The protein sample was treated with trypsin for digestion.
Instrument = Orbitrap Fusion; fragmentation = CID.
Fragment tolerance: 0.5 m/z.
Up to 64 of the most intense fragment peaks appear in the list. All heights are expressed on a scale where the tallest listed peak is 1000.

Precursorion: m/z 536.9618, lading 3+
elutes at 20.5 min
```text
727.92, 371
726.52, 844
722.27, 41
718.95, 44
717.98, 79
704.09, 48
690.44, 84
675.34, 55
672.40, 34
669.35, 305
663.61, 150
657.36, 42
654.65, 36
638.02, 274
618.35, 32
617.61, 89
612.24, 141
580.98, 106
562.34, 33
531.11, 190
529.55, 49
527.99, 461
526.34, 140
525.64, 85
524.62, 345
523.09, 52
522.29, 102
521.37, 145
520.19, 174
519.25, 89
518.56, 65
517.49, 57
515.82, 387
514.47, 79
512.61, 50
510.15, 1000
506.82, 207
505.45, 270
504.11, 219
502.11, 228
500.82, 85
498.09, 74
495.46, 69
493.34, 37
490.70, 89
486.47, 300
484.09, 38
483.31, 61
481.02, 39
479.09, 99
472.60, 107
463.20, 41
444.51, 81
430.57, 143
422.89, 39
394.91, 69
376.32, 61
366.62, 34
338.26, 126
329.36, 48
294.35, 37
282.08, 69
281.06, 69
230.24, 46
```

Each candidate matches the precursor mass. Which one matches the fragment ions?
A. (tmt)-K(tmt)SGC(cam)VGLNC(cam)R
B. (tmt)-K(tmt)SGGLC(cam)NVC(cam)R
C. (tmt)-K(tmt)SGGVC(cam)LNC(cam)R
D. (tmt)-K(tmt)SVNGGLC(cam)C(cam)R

The answer is C, (tmt)-K(tmt)SGGVC(cam)LNC(cam)R. Matches among the b and y ions: 9 for A, 6 for B, 11 for C and 8 for D.

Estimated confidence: 0.99
Marked peaks: b5++ (444.51) | b6++ (524.62) | precursor-H2O+++ (531.11) | y4+ (562.34) | b7++ (580.98) | b8++ (638.02) | b9++ (717.98) | y5+ (722.27)